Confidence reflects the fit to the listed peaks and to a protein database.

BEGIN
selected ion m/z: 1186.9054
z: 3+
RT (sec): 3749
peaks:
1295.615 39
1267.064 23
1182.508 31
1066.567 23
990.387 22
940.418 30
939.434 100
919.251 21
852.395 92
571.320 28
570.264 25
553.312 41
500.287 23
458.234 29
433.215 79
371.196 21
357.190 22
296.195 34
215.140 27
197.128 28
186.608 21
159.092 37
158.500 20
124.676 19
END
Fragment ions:
| m/z | ion |
|---|---|
| 433.215 | y4 |
| 570.264 | y5 +H |
| 852.395 | y8 +PQG |
| 939.434 | y9 +S |
| 1182.508 | y11 +QD |
| 1295.615 | y12 +L |
| 1267.064 | y22^2+ |
| 215.140 | b2 +IT |
| 500.287 | b4 +VW |
| 571.320 | b5 +A |
| 197.128 | b2-18 |
| 296.195 | b3-18 |
| 553.312 | b5-18 |
| 357.190 | int VWA |
| 458.234 | int TVWA |
| 159.092 | imm W |
Best candidate: ITVWALQLTSQDC(cam)TQNYLQLQDSPQGHGNSR [0.90]
Modified residues: carbamidomethylation on C13 | Elemental formula: C151H236N46O52S | Precursor mass error: -0.4 ppm | Matched intensity: 79% | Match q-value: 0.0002 | Protein match: Cubilin (CUBN, O60494) | Neutral mass: 3557.694 Da

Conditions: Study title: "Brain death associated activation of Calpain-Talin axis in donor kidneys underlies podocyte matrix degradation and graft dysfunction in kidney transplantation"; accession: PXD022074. Organism: Homo sapiens. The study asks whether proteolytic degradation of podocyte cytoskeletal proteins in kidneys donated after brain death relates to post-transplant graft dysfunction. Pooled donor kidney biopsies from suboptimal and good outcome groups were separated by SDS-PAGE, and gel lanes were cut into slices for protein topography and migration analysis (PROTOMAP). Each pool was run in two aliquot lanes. The digestion used trypsin. Acquired on Q Exactive HF.